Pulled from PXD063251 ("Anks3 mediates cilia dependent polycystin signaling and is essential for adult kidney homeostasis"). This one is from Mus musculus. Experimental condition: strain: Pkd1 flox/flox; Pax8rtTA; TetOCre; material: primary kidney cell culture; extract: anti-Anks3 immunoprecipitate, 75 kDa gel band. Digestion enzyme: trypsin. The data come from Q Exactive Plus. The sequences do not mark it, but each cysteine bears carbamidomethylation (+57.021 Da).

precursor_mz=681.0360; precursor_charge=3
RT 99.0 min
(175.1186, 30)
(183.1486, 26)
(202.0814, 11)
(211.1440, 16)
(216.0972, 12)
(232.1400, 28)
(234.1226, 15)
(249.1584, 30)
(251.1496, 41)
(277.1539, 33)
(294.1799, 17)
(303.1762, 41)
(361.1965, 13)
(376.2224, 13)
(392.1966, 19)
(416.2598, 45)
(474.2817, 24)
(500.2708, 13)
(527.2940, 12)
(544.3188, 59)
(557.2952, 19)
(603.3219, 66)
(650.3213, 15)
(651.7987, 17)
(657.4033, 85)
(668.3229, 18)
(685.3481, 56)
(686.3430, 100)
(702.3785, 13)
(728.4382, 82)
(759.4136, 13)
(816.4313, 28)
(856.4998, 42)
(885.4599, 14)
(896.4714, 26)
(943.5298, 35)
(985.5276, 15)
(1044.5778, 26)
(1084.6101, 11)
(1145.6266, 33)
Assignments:
y1: 175.1186
y2: 232.1400
y3: 303.1762
y4: 416.2598
y5: 544.3188
y6: 657.4033
y7: 728.4382
y8: 856.4998
y9: 943.5298
y10: 1044.5778
y11: 1145.6266
b5: 557.2952
b7++: 392.1966
b8: 896.4714
y5-NH3: 527.2940
b6-H2O: 668.3229
internal PI-CO: 183.1486
internal PI: 211.1440
internal SQ: 216.0972
internal EKEL: 500.2708
Top hit: GEKELEPITTSQALQIAGR, high
Modified residues: none; Elemental formula: C87H149N25O31; Monoisotopic mass: 2040.0851 Da; Bonds covered: 13 of 18; Source protein: ATP-dependent RNA helicase SUPV3L1, mitochondrial (Supv3l1, Q80YD1); Position in protein: 452-470; Measured neutral mass: 2040.086 Da; Stretches of unproven order: G1-L5, E6-P7